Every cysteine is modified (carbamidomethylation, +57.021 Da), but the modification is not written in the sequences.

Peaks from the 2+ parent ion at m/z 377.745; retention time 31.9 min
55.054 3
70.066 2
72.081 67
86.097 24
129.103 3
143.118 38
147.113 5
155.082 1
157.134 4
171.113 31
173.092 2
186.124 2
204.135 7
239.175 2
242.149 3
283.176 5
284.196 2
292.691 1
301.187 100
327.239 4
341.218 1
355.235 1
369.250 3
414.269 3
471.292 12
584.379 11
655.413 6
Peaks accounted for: 147.113: y1 +K; 204.135: y2 +G; 301.187: y3 +P; 414.269: y4 +I; 471.292: y5 +G; 584.379: y6 +L; 292.691: y6++; 655.413: y7 +A; 171.113: b2 +VA; 284.196: b3 +L; 341.218: b4 +G; 129.103: y1-H2O; 186.124: y2-H2O; 283.176: y3-H2O; 143.118: a2; 155.082: internal PG; 242.149: internal ALG; 355.235: internal ALGI; 70.066: P immonium; 72.081: V immonium; 86.097: L/I immonium
Likeliest peptide: VALGIPGK
Reliability: almost certain, 99%
Competing matches: none in contention
Calculated monoisotopic mass: 753.4749 Da | Bonds covered: 7 of 7 | Protein: 3-oxoacyl-[acyl-carrier-protein] reductase (SMACR_08576, A0A8S8ZXY4) | Organism: Sordaria macrospora | Precursor neutral mass: 753.475 Da

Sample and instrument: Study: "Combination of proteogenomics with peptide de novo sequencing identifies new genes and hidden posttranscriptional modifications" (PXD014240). The sample under study is from Sordaria macrospora. The enzyme used for digestion was trypsin.